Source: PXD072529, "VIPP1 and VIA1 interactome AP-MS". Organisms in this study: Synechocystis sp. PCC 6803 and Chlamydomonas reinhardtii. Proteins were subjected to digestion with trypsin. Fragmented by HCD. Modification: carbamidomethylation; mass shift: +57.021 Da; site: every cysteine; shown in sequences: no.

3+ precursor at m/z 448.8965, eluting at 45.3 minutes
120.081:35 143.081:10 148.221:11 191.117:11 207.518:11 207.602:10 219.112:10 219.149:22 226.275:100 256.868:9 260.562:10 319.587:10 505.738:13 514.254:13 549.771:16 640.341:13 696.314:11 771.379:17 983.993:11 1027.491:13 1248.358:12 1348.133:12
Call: VFAAGQMHELGGK
Conf.: 0.90
Modifications: none
Chemical formula: C59H93N17O17S
Theoretical neutral mass: 1343.6656 Da
Matched intensity: 38%
From protein: RRM domain-containing protein (CHLRE_12g560300v5, A0A2K3D5I3)
Protein positions: 159-171
Taxon: Chlamydomonas reinhardtii
Precursor neutral mass: 1343.668 Da
Explained peaks: 120.08 = imm F; 219.15 = a2; 505.74 = y10-NH3++; 514.25 = y10++; 549.77 = y11++; 640.34 = y6; 771.38 = y7; 1027.49 = y10